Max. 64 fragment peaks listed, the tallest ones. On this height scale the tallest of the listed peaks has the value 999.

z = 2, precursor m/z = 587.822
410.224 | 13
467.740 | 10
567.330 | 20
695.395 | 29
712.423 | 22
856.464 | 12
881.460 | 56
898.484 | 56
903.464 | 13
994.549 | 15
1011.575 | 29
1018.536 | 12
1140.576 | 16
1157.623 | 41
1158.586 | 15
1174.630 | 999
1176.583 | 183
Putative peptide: YLGEQGVRPR, high
Theoretical neutral mass: 1173.6255 Da
Backbone bonds with an ion: 4 of 9
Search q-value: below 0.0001
Source protein: Phosphoethanolamine/phosphocholine phosphatase (Phospho1, Q8R2H9)
Taxon: Mus musculus
Observed mass: 1173.629 Da
Peak identities:
410.224 | 13 ?
467.740 | 10 ?
567.330 | 20 y5-NH3
695.395 | 29 y6-NH3
712.423 | 22 y6
856.464 | 12 ?
881.460 | 56 y8-NH3
898.484 | 56 y8
903.464 | 13 b8
994.549 | 15 y9-NH3
1011.575 | 29 y9
1018.536 | 12 ?
1140.576 | 16 ?
1157.623 | 41 ?
1158.586 | 15 ?
1174.630 | 999 p
1176.583 | 183 ?

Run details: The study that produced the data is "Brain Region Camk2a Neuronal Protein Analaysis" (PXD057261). The sample was sourced from Mus musculus. Experimental condition: extract: BONCAT-labelled protein enrichment (DBCO beads). The protein sample was treated with trypsin for digestion. MS/MS acquired on timsTOF Pro.